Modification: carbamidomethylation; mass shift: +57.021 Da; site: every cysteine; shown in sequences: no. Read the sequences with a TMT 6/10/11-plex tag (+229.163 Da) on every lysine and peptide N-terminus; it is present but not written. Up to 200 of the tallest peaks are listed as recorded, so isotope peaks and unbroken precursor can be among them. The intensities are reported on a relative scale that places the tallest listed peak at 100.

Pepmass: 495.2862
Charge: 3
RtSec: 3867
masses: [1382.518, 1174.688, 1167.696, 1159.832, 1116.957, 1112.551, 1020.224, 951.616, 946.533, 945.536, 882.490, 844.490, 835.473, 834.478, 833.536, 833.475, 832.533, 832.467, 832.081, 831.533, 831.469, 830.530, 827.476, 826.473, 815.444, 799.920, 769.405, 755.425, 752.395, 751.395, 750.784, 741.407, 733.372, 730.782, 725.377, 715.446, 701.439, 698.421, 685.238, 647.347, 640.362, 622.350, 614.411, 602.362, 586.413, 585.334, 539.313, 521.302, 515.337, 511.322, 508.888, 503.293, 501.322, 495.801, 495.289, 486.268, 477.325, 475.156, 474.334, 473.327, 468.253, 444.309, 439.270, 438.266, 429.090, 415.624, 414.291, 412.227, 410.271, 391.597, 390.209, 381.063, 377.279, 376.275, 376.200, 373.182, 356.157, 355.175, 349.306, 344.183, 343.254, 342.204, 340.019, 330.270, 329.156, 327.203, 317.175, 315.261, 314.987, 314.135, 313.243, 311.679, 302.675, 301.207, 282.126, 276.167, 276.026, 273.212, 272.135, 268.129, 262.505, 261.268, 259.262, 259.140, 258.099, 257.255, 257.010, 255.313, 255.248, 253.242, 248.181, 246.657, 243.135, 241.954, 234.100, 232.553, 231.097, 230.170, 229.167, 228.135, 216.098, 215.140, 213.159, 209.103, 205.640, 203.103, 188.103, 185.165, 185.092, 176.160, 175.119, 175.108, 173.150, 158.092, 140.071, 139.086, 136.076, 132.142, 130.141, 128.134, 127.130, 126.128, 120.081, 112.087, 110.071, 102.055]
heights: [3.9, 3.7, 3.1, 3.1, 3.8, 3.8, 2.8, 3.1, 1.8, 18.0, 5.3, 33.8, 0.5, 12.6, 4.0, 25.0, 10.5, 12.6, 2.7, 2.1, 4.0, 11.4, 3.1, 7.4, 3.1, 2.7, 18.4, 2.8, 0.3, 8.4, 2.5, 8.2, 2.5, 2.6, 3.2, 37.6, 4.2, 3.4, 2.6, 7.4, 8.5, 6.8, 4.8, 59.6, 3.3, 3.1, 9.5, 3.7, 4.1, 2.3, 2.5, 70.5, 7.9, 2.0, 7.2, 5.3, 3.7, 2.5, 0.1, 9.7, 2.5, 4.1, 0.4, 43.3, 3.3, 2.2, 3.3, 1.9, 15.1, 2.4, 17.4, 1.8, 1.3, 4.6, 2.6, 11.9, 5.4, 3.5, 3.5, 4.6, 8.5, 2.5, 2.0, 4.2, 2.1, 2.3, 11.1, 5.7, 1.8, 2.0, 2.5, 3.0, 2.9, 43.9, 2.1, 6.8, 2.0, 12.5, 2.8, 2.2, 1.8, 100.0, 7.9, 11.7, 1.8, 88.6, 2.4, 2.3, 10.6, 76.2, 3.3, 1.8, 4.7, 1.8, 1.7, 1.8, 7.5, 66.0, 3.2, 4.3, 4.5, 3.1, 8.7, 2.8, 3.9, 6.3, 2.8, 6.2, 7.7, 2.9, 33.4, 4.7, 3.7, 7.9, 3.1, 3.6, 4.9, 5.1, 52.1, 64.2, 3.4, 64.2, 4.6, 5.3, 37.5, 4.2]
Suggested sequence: AHTTELVLNTR (very likely, 90%) or AHTTELVINTR (long shot, 5%)
Mass alone cannot separate the I and L versions.
Formula: C61[13C]4H111N18[15N]O20
Theoretical neutral mass: 1482.8357 Da
Share of listed intensity explained: 59%
Cleavages seen: 10 of 10
Order taken from the database: none
Explained peaks under the best match: E immonium (102.055), H immonium (110.071), R-NH3 immonium (112.087), reporter (126.128), reporter (127.130), reporter (128.134), reporter (130.141), y1-NH3 (158.092), internal-TT-CO (175.108), y1 (175.119), internal-TT-H2O (185.092), internal-LV-CO (185.165), internal-NT-CO (188.103), internal-TT (203.103), internal-LV (213.159), internal-EL-CO (215.140), internal-NT (216.098), internal-LN (228.135), tag ion (230.170), internal-TE (231.097), internal-EL (243.135), y2-NH3 (259.140), a1 (273.212), y2 (276.167), b1 (301.207), b4-H2O 2+ (311.679), internal-VLN (327.203), internal-ELV (342.204), internal-TEL (344.183), y3-NH3 (373.182), b5-H2O 2+ (376.200), y3 (390.209), a2 (410.271), b2 (438.266), b2 13C (439.270), y4-NH3 (486.268), precursor 3+ (495.289), y4 (503.293), a3 (511.322), b3-H2O (521.302), b3 (539.313), y5-NH3 (585.334), y5 (602.362), b4-H2O (622.350), b4 (640.362), y6-NH3 (698.421), y6 (715.446), a5 (741.407), b5-H2O (751.395), b5-H2O 13C (752.395), b5 (769.405), y7-H2O (826.473), y7-H2O 13C (827.476), y7 (844.490), b6 (882.490), y8 (945.536), y8 13C (946.533)

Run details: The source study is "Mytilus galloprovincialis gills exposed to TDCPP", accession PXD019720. Sample source (organism): Mytilus galloprovincialis. Experimental condition: run type: fraction series; material: gills; mixed conditions: control, solvent control (acetone) and TDCPP 10 µg/L at 7 and 28 days; extract: high pH reversed-phase peptide fraction; fraction: fraction 7. The digesting enzyme was trypsin. Mass spectrometer: LTQ Orbitrap Elite.